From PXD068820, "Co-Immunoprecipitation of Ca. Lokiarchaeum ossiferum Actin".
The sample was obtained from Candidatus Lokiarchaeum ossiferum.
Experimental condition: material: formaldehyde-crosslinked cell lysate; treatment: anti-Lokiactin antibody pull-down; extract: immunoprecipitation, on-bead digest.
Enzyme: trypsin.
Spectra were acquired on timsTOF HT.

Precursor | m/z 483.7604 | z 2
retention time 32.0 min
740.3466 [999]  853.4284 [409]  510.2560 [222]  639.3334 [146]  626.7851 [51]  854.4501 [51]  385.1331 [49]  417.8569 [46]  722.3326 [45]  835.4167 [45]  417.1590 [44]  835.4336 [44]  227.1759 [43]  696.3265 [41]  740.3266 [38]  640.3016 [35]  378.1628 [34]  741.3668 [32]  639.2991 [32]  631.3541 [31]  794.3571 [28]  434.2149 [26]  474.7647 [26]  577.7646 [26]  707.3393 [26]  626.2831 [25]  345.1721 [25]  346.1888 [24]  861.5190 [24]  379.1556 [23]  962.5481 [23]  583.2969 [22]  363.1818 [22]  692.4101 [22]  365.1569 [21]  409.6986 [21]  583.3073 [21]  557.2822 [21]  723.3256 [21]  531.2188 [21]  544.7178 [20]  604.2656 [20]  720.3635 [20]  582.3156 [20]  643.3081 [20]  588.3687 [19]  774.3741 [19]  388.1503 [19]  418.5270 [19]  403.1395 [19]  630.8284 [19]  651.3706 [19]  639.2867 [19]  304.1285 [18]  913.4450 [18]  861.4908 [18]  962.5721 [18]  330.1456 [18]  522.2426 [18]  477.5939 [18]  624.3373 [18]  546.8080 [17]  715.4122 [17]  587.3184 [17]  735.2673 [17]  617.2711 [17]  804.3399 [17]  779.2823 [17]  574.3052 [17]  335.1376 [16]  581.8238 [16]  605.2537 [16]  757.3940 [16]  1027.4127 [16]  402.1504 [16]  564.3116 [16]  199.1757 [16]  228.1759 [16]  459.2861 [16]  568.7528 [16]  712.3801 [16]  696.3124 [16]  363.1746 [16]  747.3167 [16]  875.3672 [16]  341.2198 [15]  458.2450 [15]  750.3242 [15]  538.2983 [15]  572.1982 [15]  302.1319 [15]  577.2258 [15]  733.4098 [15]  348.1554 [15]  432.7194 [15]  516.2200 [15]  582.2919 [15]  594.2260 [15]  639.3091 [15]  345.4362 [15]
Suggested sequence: ILTEFESK
Certainty: 0.99
PTMs: none
Calculated monoisotopic mass: 965.5070 Da
Precursor mass error: -0.7 ppm
Matched intensity: 46%
Source protein: Acetate--CoA ligase [ADP-forming] I subunit beta (NEF87_001575, A0ABY6HPF0)
Residues: 18-25
Neutral mass: 965.506 Da
Fragment assignments: 510.2560 is y4+, 639.2991 is y5+, 740.3466 is y6+, 853.4284 is y7+, 227.1759 is b2+, 722.3326 is y6-H2O+, 723.3256 is y6-NH3+, 835.4167 is y7-H2O+